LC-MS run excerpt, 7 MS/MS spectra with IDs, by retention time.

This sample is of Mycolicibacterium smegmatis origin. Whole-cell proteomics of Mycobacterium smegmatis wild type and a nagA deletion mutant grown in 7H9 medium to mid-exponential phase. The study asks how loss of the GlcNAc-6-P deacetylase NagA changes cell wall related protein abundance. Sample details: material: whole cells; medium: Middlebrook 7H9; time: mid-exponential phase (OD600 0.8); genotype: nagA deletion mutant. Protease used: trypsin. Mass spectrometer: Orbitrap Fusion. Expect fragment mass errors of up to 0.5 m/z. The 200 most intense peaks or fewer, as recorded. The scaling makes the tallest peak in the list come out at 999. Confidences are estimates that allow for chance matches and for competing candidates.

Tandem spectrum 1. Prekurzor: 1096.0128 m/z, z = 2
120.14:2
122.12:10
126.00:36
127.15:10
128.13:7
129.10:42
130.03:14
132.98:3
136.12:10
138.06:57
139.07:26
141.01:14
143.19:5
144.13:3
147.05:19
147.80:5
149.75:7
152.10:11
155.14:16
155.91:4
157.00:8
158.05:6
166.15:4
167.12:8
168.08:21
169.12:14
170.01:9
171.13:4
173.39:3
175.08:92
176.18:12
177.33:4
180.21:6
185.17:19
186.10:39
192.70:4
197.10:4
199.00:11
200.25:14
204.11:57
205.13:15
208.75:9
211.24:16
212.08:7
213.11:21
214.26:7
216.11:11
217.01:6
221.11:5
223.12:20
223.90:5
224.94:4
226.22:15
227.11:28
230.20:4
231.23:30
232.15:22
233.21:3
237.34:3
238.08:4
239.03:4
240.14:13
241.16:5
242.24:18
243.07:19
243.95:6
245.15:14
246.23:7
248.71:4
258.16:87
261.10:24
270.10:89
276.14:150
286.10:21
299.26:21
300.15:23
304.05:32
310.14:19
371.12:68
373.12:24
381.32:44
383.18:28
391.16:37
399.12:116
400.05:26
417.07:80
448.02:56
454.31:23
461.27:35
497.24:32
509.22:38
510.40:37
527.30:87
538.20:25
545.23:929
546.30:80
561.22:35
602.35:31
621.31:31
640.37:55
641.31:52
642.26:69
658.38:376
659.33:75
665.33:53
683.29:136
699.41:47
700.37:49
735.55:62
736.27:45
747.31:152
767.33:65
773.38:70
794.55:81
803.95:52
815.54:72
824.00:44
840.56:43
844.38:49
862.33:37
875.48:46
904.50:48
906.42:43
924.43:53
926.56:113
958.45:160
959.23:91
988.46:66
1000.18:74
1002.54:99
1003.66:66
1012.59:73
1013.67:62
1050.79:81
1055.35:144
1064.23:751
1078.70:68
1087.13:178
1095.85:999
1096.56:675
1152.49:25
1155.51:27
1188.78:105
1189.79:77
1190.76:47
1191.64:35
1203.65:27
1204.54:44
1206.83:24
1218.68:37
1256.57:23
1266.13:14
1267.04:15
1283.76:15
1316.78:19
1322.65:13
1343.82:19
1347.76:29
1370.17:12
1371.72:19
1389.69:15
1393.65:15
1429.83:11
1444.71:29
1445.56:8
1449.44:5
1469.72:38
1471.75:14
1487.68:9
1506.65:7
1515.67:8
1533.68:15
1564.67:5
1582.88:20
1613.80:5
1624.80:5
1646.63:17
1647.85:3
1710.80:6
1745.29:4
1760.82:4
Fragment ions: 129.10: y1-H2O | 258.16: y2-H2O | 276.14: y2 or a2 | 286.10: b2-H2O | 304.05: b2 | 373.12: y3-H2O | 391.16: y3 | 448.02: y4 | 527.30: y5-H2O | 545.23: y5 | 546.30: y5 iso1 | 561.22: b4 | 602.35: y11 2+ | 640.37: y6-H2O | 658.38: y6 | 659.33: y6 iso1 | 747.31: b6 | 773.38: y7 | 844.38: y8 | 875.48: b7 | 958.45: b17 2+ | 988.46: b8 | 1087.13: p-H2O 2+ | 1203.65: y11 | 1218.68: b10 | 1347.76: b11 | 1444.71: y13 | 1445.56: y13 iso1
Suggested sequence: M(ox)RQEADKLTEEADLPGDEK - 99%
Theoretical neutral mass: 2190.0110 Da
Precursor neutral mass: 2190.011 Da
Order not shown by the fragments: M1-R2, Q3-E4, A5-D6, T9-E10, E18-K19

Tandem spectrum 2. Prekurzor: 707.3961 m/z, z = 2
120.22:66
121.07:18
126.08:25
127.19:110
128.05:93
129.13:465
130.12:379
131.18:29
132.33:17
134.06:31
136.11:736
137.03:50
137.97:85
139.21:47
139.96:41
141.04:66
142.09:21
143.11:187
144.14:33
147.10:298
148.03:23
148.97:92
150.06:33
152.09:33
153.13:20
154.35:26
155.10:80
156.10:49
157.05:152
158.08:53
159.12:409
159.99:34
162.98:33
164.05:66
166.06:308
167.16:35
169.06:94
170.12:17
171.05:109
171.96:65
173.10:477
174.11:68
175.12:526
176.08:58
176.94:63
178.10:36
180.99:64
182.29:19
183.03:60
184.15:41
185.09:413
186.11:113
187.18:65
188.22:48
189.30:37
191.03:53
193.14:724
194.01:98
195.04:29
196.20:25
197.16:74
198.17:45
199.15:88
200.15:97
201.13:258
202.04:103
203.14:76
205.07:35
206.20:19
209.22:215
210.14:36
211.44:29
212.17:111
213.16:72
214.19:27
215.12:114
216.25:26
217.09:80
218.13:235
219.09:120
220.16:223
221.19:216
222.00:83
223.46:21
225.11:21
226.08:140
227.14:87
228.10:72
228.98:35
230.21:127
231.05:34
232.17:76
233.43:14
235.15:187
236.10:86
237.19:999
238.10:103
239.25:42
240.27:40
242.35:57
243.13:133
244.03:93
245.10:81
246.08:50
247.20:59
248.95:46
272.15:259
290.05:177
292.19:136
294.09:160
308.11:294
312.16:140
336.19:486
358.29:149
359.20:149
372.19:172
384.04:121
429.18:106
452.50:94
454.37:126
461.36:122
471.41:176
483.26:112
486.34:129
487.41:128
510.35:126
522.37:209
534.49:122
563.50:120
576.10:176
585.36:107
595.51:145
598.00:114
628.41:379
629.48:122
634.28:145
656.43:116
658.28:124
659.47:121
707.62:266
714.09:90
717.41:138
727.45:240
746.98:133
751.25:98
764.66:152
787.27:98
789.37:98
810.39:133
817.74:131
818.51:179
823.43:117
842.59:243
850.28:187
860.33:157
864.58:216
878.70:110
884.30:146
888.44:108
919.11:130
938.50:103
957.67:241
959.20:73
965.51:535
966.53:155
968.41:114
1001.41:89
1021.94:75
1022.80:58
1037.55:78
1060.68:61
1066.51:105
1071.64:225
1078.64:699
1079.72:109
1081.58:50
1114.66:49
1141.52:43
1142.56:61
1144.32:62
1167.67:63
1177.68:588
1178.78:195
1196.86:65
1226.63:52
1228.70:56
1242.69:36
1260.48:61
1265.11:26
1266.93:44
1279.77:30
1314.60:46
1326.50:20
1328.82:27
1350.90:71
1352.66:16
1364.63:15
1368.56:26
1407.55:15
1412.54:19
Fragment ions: 136.11: imm. Y | 175.12: y1 | 209.22: a2 | 237.19: b2 | 336.19: b3 | 359.20: y3 | 483.26: y8 2+ | 522.37: y4 or a5 | 751.25: y6 | 965.51: y8 | 966.53: y8 iso1 | 1037.55: b9-H2O | 1060.68: y9-H2O | 1078.64: y9 | 1079.72: y9 iso1 | 1177.68: y10 | 1178.78: y10 iso1
Suggested sequence: VHVITINDYLAR - 99%
Theoretical neutral mass: 1412.7776 Da
Precursor neutral mass: 1412.778 Da
Order not shown by the fragments: V1-H2, T5-I6, N7-Y9, L10-A11

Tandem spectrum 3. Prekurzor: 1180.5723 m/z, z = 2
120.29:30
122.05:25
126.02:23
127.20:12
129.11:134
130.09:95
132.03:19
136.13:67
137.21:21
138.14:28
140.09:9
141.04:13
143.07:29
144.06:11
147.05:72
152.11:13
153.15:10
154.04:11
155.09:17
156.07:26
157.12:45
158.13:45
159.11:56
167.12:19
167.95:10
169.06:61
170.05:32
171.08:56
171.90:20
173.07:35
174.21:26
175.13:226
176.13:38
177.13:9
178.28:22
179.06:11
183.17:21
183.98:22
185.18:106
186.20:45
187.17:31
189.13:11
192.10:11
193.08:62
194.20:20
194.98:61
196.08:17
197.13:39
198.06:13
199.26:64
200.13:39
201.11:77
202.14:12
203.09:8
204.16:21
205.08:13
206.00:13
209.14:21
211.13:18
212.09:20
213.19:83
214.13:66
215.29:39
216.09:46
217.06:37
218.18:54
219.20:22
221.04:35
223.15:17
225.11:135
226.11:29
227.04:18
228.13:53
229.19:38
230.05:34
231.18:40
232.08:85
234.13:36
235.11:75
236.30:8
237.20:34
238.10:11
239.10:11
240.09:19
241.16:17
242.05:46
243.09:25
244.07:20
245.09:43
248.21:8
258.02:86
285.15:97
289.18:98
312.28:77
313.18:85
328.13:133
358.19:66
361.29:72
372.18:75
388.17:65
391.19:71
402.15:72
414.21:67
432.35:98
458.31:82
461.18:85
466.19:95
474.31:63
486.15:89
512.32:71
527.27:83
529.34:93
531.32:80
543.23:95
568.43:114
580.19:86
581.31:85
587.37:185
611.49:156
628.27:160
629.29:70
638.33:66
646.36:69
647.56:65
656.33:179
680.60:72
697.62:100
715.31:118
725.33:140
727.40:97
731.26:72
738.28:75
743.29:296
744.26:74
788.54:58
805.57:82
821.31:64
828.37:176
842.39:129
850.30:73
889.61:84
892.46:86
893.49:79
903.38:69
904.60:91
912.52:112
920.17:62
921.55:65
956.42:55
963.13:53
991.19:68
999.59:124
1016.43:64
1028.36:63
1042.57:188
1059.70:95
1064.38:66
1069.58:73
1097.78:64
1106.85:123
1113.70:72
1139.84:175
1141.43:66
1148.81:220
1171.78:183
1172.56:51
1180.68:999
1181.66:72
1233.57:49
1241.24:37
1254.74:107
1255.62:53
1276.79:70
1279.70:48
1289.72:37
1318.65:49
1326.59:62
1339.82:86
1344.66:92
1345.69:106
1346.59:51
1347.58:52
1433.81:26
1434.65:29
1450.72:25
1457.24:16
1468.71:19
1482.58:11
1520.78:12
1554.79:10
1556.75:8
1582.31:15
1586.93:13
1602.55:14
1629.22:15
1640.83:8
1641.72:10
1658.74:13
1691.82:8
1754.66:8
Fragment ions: 120.29: imm. F | 143.07: a2 | 157.12: y1-H2O | 158.13: y1-NH3 | 171.08: b2 | 175.13: y1 | 240.09: b3-H2O | 258.02: b3 | 372.18: b4 | 587.37: y5 | 638.33: b6-H2O | 656.33: b6 | 725.33: b7-H2O | 743.29: b7 | 744.26: b7 iso1 | 821.31: y7 | 892.46: y8 | 921.55: y17 2+ | 1042.57: b10 | 1106.85: y10 | 1141.43: b11 | 1171.78: p-H2O 2+ | 1254.74: b12 | 1255.62: b12 iso1 | 1318.65: y12 | 1433.81: y13 | 1434.65: y13 iso1 | 1450.72: b14-H2O | 1468.71: b14 | 1520.78: y14
Suggested sequence: GISNFHSPSDVIVDASM(ox)PAMIR - 98%
Theoretical neutral mass: 2359.1301 Da
Precursor neutral mass: 2359.130 Da
Order not shown by the fragments: G1-I2, V13-D14, S16-M17, P18-I21

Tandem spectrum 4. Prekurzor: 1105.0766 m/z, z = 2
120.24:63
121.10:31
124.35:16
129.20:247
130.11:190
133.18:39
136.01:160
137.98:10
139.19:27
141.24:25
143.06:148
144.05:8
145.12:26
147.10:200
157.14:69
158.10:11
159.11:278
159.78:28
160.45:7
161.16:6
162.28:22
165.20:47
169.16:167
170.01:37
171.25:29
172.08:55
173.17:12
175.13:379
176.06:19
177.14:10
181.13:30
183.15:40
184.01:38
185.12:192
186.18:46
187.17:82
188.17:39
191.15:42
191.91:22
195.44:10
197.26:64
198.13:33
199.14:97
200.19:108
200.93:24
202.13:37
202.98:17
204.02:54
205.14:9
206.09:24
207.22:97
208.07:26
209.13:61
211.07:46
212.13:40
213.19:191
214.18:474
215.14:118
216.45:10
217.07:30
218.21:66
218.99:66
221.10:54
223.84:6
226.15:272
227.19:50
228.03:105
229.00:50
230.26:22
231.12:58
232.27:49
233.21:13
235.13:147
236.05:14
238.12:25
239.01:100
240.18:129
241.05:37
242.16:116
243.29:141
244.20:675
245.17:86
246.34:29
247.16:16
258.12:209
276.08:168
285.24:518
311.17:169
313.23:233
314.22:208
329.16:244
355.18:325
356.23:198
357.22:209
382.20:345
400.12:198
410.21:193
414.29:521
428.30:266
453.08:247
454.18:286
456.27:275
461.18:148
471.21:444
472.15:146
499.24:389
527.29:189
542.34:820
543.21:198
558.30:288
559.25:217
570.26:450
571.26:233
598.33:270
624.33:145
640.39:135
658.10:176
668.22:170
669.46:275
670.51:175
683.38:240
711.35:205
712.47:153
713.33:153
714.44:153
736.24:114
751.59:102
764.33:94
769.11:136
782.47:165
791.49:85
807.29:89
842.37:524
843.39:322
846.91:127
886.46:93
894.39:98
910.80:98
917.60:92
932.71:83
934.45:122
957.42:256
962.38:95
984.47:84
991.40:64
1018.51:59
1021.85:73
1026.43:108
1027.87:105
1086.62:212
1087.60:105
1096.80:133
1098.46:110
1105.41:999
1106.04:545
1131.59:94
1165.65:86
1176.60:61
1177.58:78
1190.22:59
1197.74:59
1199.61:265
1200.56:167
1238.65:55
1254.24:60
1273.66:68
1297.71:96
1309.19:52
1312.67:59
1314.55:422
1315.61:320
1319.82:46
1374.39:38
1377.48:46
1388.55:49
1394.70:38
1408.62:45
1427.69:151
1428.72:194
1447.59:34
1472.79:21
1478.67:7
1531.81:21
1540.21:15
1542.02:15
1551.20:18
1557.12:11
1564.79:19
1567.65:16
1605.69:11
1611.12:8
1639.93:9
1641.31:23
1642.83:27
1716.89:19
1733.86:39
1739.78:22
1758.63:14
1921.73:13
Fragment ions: 143.06: b2 | 157.14: y1-H2O | 175.13: y1 | 214.18: b3 | 285.24: b4 | 356.23: b5 | 414.29: y4 | 471.21: b6 | 472.15: b6 iso1 | 542.34: y5 | 543.21: y5 iso1 | 570.26: b7 | 640.39: y6-NH3 | 658.10: y13 2+ | 669.46: b8 | 714.44: y7 | 782.47: b9 | 842.37: y9 | 843.39: y9 iso1 | 957.42: y10 | 1086.62: y11 | 1087.60: y11 iso1 | 1199.61: y12 | 1200.56: y12 iso1 | 1314.55: y13 | 1315.61: y13 iso1 | 1427.69: y14
Suggested sequence: AAAAADVVILDLEDGAGDKPAAR - 99%
Theoretical neutral mass: 2208.1386 Da
Precursor neutral mass: 2208.139 Da
Order not shown by the fragments: G15-A16, G17-D18, P20-A22

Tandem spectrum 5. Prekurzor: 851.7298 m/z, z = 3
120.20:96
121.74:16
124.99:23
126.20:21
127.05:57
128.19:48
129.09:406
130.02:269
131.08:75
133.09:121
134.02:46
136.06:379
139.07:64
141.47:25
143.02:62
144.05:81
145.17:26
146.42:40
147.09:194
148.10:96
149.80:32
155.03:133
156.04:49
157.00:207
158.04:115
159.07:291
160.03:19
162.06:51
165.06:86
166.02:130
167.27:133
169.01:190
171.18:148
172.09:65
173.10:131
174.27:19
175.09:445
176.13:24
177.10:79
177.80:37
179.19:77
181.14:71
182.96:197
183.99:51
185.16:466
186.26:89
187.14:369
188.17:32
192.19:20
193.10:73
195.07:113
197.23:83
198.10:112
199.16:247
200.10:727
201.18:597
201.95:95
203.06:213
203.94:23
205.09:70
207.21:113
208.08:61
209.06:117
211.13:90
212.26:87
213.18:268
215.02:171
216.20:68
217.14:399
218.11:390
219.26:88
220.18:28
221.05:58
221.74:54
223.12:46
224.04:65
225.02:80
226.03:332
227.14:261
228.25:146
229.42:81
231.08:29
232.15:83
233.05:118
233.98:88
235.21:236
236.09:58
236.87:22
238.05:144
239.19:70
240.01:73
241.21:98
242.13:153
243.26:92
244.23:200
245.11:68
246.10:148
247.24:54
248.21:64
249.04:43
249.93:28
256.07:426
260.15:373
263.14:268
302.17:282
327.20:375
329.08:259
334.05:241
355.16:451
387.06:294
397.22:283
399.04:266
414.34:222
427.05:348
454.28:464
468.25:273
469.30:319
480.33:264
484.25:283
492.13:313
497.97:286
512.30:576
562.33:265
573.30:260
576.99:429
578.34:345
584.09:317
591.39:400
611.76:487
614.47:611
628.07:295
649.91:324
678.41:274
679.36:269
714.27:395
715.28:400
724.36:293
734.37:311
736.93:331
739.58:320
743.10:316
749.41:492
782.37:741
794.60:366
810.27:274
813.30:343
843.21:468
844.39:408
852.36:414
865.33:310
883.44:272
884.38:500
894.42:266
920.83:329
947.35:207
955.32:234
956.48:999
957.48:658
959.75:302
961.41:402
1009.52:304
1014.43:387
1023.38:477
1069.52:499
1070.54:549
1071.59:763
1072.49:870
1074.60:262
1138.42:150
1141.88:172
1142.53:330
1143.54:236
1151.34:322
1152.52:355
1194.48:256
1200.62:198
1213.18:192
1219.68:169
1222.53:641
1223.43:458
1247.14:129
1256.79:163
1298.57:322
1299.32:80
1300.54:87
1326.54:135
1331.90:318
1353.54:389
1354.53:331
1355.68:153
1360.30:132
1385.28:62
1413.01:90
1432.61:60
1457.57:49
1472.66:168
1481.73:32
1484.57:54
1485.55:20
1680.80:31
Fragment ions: 129.09: y1-H2O | 147.09: y1 | 200.10: y2-H2O | 218.11: y2 | 355.16: y3 | 387.06: b3 | 484.25: y4 | 512.30: b9 2+ | 611.76: b12 2+ | 714.27: y6 | 743.10: b14 2+ | 843.21: y7 | 894.42: b8 | 920.83: b17 2+ | 956.48: y8 | 957.48: y8 iso1 | 1023.38: b9 | 1069.52: y9 | 1200.62: y10 | 1219.68: y22 2+ | 1222.53: b12 | 1223.43: b12 iso1 | 1353.54: b13 | 1354.53: b13 iso1 | 1484.57: b14 | 1485.55: b14 iso1
Suggested sequence: DRDGFVFGEAGAMMIIETEEHAK - 99%
Theoretical neutral mass: 2552.1676 Da
Precursor neutral mass: 2552.168 Da
Order not shown by the fragments: R2-D3, G4-G8, A10-A12, T18-E19

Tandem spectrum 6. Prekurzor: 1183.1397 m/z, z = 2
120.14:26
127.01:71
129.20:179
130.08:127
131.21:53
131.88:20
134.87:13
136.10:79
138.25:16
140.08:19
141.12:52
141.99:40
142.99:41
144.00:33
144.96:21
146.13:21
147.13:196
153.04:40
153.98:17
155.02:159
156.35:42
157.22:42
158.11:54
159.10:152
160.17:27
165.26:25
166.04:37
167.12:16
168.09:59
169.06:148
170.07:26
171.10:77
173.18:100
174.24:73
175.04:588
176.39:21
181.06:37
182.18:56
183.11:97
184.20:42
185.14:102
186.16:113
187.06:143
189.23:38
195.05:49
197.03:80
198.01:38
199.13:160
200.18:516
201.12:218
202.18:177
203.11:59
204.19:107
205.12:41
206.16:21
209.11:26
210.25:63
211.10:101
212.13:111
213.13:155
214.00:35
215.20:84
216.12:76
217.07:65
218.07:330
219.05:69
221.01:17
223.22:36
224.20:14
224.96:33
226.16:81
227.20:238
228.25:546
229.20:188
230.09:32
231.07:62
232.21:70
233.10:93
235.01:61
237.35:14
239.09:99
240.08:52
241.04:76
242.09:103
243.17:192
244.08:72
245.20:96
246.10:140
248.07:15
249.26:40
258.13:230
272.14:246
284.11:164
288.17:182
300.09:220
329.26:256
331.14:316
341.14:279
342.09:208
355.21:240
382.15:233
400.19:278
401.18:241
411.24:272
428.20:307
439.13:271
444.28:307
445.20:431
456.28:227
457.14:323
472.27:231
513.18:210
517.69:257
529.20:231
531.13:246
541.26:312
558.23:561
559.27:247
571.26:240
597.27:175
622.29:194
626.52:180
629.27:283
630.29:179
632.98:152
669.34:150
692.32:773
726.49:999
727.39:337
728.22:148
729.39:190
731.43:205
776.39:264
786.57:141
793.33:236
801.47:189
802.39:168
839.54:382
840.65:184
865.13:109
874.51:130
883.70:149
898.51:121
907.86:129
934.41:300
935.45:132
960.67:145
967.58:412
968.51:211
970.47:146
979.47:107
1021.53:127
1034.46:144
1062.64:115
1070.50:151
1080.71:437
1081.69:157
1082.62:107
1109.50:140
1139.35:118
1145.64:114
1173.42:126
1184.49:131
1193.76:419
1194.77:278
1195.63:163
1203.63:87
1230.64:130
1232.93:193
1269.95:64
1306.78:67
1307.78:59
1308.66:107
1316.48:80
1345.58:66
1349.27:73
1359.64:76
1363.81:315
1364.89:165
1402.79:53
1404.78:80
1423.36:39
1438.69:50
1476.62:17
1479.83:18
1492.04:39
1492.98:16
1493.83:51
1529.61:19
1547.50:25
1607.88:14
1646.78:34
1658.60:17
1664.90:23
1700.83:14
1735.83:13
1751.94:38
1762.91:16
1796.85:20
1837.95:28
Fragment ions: 129.20: b2 | 158.11: y1-NH3 | 175.04: y1 | 182.18: b3-H2O | 200.18: b3 | 239.09: b4-H2O | 288.17: y2 | 300.09: a5 | 439.13: b6-H2O | 457.14: b6 | 597.27: b8-H2O | 629.27: y5 | 726.49: y6 | 727.39: y6 iso1 | 731.43: a10 | 839.54: y7 | 840.65: y7 iso1 | 874.51: b11 | 967.58: y8 | 968.51: y8 iso1 | 1062.64: y9-H2O | 1080.71: y9 | 1081.69: y9 iso1 | 1193.76: y10 | 1194.77: y10 iso1 | 1306.78: y11 | 1307.78: y11 iso1 | 1363.81: y12 | 1364.89: y12 iso1 | 1492.04: y14 | 1492.98: y14 iso1 | 1837.95: y18
Suggested sequence: GAAGAEASSGDGAGILIQLPVELLR - 99%
Theoretical neutral mass: 2364.2649 Da
Precursor neutral mass: 2364.265 Da
Order not shown by the fragments: G1-A2, G4-E6, S8-D11, G12-A13, V21-L23

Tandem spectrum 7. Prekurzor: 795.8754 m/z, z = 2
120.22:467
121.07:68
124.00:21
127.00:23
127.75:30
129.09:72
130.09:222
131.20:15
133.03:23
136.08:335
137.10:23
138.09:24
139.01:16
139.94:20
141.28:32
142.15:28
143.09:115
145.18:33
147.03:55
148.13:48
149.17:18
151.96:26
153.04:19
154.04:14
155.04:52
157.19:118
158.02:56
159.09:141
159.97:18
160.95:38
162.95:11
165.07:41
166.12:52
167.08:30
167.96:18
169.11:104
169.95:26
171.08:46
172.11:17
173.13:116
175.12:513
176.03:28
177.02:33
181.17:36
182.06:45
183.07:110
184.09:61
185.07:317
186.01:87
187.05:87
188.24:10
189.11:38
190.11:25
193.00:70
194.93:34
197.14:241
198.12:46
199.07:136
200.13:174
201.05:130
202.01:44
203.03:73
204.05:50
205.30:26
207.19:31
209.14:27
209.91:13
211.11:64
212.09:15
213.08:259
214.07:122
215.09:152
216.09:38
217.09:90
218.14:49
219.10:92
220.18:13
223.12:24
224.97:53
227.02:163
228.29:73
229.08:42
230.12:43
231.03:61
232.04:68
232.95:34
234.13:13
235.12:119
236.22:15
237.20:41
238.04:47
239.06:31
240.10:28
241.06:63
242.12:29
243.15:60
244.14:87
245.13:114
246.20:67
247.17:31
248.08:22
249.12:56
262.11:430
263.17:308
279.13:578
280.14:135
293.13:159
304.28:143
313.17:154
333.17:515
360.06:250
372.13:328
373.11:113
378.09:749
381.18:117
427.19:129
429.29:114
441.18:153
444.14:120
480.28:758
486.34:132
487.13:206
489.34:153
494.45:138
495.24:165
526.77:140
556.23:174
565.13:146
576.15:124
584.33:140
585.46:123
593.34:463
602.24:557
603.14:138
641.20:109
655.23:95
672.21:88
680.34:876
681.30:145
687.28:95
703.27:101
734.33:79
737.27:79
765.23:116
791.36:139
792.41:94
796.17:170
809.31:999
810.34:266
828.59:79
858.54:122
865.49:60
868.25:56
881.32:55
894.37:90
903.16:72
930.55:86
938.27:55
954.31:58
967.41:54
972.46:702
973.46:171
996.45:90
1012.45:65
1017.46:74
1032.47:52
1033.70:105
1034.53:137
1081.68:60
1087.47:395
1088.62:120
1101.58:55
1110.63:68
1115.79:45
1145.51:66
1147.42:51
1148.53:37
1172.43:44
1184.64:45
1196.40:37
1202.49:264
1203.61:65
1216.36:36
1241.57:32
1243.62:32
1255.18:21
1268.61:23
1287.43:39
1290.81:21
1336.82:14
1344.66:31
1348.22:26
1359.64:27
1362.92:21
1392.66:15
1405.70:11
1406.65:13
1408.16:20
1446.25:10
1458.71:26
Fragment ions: 120.22: imm. F | 136.08: imm. Y | 175.12: y1 | 244.14: y2-H2O | 245.13: y2-NH3 | 262.11: y2 | 333.17: y3 | 372.13: b3-NH3 | 373.11: b3-NH3 iso1 | 480.28: y4 | 487.13: b4-NH3 | 593.34: y5 | 602.24: b5-NH3 or y10 2+ | 680.34: y6 | 681.30: y6 iso1 | 765.23: b6-NH3 | 791.36: y7-H2O | 809.31: y7 | 810.34: y7 iso1 | 894.37: b7-NH3 | 972.46: y8 | 973.46: y8 iso1 | 1087.47: y9 | 1088.62: y9 iso1 | 1202.49: y10 | 1203.61: y10 iso1 | 1241.57: b10-NH3
Suggested sequence: QLFDDYESLFASR - 99%
Theoretical neutral mass: 1589.7362 Da
Precursor neutral mass: 1589.736 Da
Order not shown by the fragments: Q1-F3